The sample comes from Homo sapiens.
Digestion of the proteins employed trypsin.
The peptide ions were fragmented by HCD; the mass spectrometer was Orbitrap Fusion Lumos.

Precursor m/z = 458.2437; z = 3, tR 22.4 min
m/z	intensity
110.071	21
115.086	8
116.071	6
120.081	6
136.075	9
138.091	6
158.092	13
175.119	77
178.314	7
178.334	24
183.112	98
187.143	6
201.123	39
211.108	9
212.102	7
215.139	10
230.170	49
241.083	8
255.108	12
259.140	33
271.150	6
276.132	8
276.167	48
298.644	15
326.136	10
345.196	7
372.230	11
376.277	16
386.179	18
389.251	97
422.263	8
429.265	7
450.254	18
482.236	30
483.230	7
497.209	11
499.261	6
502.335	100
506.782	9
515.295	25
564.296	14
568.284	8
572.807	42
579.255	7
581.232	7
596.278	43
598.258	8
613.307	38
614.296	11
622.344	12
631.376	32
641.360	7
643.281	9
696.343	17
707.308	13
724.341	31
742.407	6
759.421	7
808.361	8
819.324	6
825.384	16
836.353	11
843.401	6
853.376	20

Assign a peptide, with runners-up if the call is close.
EVDRNQELLTR
Confidence: 0.99
Not ruled out: none found

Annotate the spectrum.
158.092  y1-NH3
175.119  y1
187.143  int(LT-CO)
201.123  a2
211.108  b2-H2O
215.139  int(LT)
259.140  y2-NH3
271.150  int(RN)
276.167  y2
298.644  b5-H2O 2+
326.136  b3-H2O
372.230  y3-NH3
386.179  int(DRN)
389.251  y3
482.236  b4-H2O
502.335  y4
506.782  y8-NH3 2+
515.295  y8 2+
564.296  y9-NH3 2+
572.807  y9 2+
596.278  b5-H2O
614.296  b5
622.344  y10 2+
631.376  y5
724.341  b6-H2O
742.407  y6-NH3
853.376  b7-H2O